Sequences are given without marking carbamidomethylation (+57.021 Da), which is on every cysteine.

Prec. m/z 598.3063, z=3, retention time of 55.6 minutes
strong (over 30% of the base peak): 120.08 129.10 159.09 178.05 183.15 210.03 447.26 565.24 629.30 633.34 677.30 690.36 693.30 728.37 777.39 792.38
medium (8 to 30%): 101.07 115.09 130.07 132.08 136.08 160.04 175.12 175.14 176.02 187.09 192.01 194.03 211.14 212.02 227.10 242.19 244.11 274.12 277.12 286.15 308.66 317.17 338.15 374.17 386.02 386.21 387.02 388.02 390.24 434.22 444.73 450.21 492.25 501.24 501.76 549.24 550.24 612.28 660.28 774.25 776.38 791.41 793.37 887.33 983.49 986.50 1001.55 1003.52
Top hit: LKSWFEPLVQDM[Oxidation]QR (0.99)
Formula: C81H125N21O23S | Bond coverage: 8 of 13 | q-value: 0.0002 | Protein match: Apolipoprotein E (NOP53, A0ABI7Y5R7) | Species: Felis catus | Neutral mass: 1791.897 Da | Residues whose order the peaks leave open: L1-K2, S3-E6, M12-Q13
Annotated peaks: y_1 (175.12); y_3 (450.21); y_4 (565.24); y_5 (693.30); y_6 (792.38); y_8++ (501.76); y_12++ (776.38); b_2 (242.19); b_6 (791.41); b_7++ (444.73); b_8 (1001.55); y_2-NH3 (286.15); y_3-CH4SO (386.21); y_4-CH4SO (501.24); y_4-H2O++ (274.12); y_5-CH4SO (629.30); y_5-H2O++ (338.15); y_6-CH4SO (728.37); internal-FEP (374.17); imm(Q) (101.07); imm(F) (120.08); imm(W) (159.09)

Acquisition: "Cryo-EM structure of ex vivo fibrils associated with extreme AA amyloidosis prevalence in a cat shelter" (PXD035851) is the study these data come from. The analysed material came from Felis catus. Recorded for this sample: strain: domestic short hair; material: kidney; health: AA amyloidosis with renal failure; setting: animal shelter. The protein sample was treated with trypsin for digestion. The instrument was Q Exactive, and the fragmentation method was HCD.